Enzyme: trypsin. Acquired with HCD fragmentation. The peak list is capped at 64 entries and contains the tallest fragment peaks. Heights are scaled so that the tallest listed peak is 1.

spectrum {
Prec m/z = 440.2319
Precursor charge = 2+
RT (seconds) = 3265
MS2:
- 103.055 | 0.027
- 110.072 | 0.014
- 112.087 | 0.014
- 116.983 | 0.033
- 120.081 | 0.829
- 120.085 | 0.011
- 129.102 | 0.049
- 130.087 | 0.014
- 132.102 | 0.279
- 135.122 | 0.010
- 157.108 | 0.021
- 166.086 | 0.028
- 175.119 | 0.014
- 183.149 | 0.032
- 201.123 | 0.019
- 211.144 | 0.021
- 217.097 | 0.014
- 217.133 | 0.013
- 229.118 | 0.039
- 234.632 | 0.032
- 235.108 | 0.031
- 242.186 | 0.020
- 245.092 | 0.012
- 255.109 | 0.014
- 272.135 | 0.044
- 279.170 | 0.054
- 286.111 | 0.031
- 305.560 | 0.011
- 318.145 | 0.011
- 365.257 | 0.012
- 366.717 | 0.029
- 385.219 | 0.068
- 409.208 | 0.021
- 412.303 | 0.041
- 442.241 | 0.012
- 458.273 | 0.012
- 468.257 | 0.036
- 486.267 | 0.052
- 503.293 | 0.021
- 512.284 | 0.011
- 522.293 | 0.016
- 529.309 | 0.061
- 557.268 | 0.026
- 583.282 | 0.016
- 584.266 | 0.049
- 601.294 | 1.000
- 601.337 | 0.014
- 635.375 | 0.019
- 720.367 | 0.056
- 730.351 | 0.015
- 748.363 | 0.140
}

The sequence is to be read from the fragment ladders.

Precursor m/z 440.2319, charge 2+, neutral mass 878.449 Da.

b ions, from the N-terminus, starting at a proton (1.007):
b2 272.135: +271.128 = possibly D + R (order not shown)
b3 385.219: +113.084 = L/I
b4 486.267: +101.048 = T
b5 601.294: +115.027 = D
b6 748.363: +147.069 = F
What is left from the last b ion to MH+ less water: 113.08 = L/I

Putting the steps together: [gap 271.128]LTDFL. This is not a full sequence. Leu and Ile weigh the same, so both are written L.

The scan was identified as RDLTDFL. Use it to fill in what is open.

RD accounts for the 271.128 gap (calc. 271.128).
Whole peptide: calculated 878.450 Da, measured 878.449.

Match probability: 98%
Ion assignments: imm R-NH3 112.087 | imm F 120.081 | y1 132.102 | DL-CO internal 201.123 | DL internal 229.118 | b4-H2O++ 234.632 | b2-NH3 255.109 | b2 272.135 | y2 279.170 | b3 385.219 | a4 458.273 | b4-H2O 468.257 | b4 486.267 | b5-H2O 583.282 | b5-NH3 584.266 | b5 601.294 | a6 720.367 | b6-H2O 730.351 | b6 748.363